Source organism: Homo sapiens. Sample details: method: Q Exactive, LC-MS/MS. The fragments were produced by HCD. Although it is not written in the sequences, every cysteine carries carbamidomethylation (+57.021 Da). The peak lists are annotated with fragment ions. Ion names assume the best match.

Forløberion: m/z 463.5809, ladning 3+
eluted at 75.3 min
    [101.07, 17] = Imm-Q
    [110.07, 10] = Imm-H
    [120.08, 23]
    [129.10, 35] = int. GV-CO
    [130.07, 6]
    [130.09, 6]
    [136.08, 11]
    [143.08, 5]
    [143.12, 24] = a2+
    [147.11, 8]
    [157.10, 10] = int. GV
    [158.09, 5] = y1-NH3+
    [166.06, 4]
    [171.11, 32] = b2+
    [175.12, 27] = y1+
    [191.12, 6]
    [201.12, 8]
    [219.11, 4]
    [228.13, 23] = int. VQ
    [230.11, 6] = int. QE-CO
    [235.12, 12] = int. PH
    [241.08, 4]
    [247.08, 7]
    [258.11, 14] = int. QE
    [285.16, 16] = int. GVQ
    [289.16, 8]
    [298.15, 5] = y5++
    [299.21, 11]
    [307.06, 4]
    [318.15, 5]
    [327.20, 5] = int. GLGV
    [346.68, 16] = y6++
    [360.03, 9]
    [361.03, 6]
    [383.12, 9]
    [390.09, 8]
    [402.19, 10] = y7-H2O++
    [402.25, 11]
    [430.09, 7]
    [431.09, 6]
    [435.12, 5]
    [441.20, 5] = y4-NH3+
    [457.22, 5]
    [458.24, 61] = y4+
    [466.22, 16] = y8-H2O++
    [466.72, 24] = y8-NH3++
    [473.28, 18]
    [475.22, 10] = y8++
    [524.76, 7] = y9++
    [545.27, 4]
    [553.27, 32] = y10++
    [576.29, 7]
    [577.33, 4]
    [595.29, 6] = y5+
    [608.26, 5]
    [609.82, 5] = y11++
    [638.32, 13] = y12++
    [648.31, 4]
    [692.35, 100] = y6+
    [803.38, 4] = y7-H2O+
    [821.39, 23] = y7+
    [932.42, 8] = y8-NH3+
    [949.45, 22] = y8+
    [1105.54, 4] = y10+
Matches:
1) LGLGVQEPHPGER 99%
Calculated mass: 1387.7208 Da
Mass error: +0.0 ppm
Cleavages seen: 10 of 12
Residues the ladder does not order: P10-E12